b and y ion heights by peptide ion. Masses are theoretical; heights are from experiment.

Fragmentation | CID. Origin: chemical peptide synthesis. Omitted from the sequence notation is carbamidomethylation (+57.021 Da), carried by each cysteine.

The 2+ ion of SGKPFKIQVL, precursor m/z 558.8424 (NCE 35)
[
231.170 = 5 y(2)
273.156 = 10 b(3)
359.229 = 2 y(3)
370.208 = 3 b(4)
374.242 = 1 y(6)^2
379.732 = 2 b(7)^2
422.768 = 3 y(7)^2
443.761 = 4 b(8)^2
472.313 = 3 y(4)
486.816 = 14 y(8)^2
493.295 = 35 b(9)^2
515.326 = 4 y(9)^2
517.277 = 8 b(5)
600.408 = 4 y(5)
645.372 = 6 b(6)
747.476 = 4 y(6)
758.456 = 10 b(7)
844.529 = 100 y(7)
886.515 = 14 b(8)
985.583 = 1 b(9)
]

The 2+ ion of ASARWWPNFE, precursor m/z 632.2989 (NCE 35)
[
295.129 = 6 y(2)
386.215 = 2 b(4)
485.238 = 3 b(8)^2
506.225 = 67 y(4)
558.772 = 25 b(9)^2
572.294 = 6 b(5)
596.780 = 1 y(9)^2
692.304 = 6 y(5)
758.373 = 100 b(6)
855.426 = 3 b(7)
878.383 = 1 y(6)
969.469 = 12 b(8)
1116.537 = 2 b(9)
]

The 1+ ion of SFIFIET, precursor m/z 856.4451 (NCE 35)
[
348.192 = 12 b(3)
362.192 = 2 y(3)
495.260 = 37 b(4)
509.261 = 9 y(4)
608.344 = 79 b(5)
622.345 = 6 y(5)
737.387 = 100 b(6)
]